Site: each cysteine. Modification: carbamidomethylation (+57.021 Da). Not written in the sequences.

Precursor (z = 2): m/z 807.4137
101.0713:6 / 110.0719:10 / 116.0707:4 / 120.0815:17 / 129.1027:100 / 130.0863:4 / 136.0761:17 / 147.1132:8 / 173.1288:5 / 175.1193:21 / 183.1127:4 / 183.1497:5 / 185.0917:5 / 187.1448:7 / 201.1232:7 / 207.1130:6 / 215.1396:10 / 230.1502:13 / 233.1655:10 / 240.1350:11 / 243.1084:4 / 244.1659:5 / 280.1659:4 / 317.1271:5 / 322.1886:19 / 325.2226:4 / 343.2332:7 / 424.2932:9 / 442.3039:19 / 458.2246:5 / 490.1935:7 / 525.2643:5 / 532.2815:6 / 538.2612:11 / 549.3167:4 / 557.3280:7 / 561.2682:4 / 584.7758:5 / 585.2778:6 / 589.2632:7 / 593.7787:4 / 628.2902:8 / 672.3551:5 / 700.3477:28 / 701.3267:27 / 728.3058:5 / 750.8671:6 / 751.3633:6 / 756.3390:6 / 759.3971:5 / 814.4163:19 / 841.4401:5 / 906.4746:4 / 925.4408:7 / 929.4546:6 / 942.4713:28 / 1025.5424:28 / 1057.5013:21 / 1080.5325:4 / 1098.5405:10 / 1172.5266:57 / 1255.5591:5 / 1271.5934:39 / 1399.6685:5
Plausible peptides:
1. LTKVDDQIYSEFR (secure)
Elemental formula: C72H112N18O24
Monoisotopic mass: 1612.8097 Da
Mass error: +2.0 ppm
Matched intensity: 55%
From protein: Protein PBDC1 (PBDC1, Q9BVG4)
Residues: 64-76
Species: Homo sapiens
Neutral mass: 1612.813 Da
Identified fragments: {"y(1)": 175.1193, "y(2)": 322.1886, "y(4)": 538.2612, "y(5)": 701.3267, "y(6)": 814.4163, "y(7)": 942.4713, "y(8)": 1057.5013, "y(9)": 1172.5266, "y(10)": 1271.5934, "y(11)++": 700.3477, "y(12)++": 750.8671, "b(2)": 215.1396, "b(3)": 343.2332, "b(4)": 442.3039, "b(5)": 557.3280, "b(6)": 672.3551, "y(7)-NH3": 925.4408, "b(3)-H2O": 325.2226, "b(4)-H2O": 424.2932, "a(2)": 187.1448, "int. TK": 230.1502, "int. KVDD": 458.2246, "imm(Q)": 101.0713, "imm(F)": 120.0815, "imm(Y)": 136.0761, "y(12)++ isotope": 751.3633}

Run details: Sample from Homo sapiens. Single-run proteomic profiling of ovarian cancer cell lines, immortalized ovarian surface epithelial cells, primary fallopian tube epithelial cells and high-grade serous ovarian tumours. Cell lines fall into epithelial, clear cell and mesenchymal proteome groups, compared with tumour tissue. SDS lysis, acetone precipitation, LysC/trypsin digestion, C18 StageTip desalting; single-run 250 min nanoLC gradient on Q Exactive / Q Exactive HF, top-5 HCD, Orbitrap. Digest: trypsin. Ion dissociation was performed by HCD.